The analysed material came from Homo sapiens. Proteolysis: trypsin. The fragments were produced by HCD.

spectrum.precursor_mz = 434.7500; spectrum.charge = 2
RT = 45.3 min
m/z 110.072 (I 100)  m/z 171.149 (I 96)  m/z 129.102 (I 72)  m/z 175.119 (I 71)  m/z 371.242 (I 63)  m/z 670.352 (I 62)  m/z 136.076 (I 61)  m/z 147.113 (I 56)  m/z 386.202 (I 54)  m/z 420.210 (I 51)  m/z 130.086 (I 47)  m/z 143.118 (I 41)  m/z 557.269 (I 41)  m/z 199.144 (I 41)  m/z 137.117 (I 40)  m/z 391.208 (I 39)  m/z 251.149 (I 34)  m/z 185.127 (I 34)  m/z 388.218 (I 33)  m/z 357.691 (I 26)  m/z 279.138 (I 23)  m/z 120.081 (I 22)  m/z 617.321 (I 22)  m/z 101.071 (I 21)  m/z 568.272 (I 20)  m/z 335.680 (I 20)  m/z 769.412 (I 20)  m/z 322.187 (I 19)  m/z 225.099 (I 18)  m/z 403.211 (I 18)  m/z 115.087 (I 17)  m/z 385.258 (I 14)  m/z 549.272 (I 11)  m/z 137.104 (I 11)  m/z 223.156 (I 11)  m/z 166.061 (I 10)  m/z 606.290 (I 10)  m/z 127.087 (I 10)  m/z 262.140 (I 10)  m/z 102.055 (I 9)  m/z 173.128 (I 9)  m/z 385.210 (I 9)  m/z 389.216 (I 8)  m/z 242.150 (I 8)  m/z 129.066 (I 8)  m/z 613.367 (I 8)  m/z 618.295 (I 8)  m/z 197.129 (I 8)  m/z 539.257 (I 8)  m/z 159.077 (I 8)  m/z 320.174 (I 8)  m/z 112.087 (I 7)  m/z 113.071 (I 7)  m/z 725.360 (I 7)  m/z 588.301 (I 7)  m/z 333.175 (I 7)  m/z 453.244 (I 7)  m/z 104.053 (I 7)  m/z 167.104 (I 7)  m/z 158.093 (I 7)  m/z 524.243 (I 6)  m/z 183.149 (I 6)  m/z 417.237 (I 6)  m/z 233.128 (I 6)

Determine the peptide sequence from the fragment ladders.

Charge 2+ and m/z 434.7500 put the neutral mass of the precursor at 867.485 Da.

Series: y; read from: C-terminus; start: water plus a proton (19.018):
y1 147.113: +128.095 = K
y2 262.140: +115.027 = D
y3 333.175: +71.035 = A
y4 420.210: +87.035 = S
y5 557.269: +137.059 = H
y6 670.352: +113.083 = L/I
Remaining mass between the last y ion and MH+: 198.14 = tentatively V + V

Putting the steps together: <gap 198.14>LHSADK. This is not a full sequence. L stands for leucine or isoleucine, which have the same mass.

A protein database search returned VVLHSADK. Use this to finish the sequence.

The gap of 198.14 is VV, calculated 198.137.
The whole peptide comes to 867.481 Da, against 867.485 measured.

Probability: 99%
Assigned peaks:
m/z 147.11: y1
m/z 262.14: y2
m/z 333.18: y3
m/z 420.21: y4
m/z 557.27: y5
m/z 279.14: y5²⁺
m/z 670.35: y6
m/z 335.68: y6²⁺
m/z 385.21: y7²⁺
m/z 199.14: b2
m/z 129.10: y1-H2O
m/z 130.09: y1-NH3
m/z 539.26: y5-H2O
m/z 171.15: a2
m/z 110.07: imm H